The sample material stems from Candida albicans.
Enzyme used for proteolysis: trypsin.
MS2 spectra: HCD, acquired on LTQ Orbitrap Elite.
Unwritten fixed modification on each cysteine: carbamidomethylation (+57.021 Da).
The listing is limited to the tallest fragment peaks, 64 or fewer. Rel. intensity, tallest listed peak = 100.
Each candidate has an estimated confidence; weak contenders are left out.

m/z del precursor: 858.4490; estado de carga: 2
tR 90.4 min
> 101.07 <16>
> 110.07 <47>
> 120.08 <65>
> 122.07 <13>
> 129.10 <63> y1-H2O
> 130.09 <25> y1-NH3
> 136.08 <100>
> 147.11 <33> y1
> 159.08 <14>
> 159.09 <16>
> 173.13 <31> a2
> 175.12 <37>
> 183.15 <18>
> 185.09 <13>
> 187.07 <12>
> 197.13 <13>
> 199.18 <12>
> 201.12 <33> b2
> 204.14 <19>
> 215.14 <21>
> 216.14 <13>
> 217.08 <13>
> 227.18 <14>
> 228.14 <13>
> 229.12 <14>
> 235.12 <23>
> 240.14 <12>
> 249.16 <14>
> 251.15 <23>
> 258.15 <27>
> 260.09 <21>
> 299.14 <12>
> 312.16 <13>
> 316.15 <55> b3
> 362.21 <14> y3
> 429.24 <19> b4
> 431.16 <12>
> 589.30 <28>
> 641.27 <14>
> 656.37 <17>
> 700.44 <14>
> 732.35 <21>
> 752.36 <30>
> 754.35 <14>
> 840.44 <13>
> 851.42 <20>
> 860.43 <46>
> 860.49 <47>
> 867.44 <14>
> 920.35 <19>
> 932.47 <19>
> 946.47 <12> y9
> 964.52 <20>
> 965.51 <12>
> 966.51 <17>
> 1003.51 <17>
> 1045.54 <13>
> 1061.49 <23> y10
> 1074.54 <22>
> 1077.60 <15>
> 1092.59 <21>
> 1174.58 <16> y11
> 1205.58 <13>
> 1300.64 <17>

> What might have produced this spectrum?
TVDLLIDADNANVNTK
Posterior probability: 99%

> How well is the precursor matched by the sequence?
Error in ppm: +5.7 (calculated m/z 858.4441).

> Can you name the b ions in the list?
b2, b3 and b4.